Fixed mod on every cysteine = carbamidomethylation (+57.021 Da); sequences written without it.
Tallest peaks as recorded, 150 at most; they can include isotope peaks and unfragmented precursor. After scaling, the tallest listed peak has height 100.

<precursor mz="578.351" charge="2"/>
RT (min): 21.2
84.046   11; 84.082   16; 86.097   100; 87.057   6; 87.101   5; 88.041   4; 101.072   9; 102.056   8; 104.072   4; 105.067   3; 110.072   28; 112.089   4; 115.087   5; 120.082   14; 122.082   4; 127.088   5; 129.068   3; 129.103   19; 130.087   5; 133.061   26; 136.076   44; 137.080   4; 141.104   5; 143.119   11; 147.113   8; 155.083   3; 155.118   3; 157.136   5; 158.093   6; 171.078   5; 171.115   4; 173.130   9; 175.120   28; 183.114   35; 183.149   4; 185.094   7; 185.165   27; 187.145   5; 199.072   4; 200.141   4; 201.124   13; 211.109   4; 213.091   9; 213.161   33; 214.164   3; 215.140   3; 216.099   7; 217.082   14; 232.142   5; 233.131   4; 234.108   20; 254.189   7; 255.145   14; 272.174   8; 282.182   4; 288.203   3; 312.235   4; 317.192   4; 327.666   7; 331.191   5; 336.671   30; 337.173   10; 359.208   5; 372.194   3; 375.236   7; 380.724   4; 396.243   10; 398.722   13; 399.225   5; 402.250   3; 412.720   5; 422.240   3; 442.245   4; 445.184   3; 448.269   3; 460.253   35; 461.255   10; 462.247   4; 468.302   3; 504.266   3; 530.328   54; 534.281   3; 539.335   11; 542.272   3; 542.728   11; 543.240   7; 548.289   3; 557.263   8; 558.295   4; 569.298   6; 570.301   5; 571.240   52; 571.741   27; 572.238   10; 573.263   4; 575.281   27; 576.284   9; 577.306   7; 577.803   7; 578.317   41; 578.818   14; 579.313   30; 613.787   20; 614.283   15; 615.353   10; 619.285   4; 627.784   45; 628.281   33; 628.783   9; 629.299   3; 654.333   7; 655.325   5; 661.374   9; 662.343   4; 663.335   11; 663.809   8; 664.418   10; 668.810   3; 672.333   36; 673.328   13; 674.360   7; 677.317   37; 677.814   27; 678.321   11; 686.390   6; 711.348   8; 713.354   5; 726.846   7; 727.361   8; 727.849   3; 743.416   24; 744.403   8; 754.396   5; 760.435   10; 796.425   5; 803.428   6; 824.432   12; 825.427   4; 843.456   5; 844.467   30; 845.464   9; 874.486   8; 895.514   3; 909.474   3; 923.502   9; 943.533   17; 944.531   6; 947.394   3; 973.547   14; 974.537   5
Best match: VLVTGAGK[Formyl]GIGR
Posterior probability: 75%
Measured neutral mass: 1154.687 Da
Ions assigned:
  86.097 imm. L/I
  87.101 imm. L/I iso1
  112.089 imm. R-NH3
  158.093 y1-NH3
  175.120 y1
  185.165 a2
  213.161 b2
  214.164 b2 iso1
  232.142 y2
  312.235 b3
  402.250 y4
  615.353 y6
  686.390 y7
  743.416 y8
  844.467 y9
  845.464 y9 iso1
  943.533 y10
  944.531 y10 iso1

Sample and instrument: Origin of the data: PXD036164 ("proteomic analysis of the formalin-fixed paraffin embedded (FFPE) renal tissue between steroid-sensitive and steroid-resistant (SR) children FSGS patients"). Source species: Homo sapiens. Experimental condition: material: kidney biopsy, formalin-fixed paraffin-embedded; clinical group: focal segmental glomerulosclerosis (children). Digestion of the proteins employed trypsin. Data were collected with HCD fragmentation on Q Exactive HF.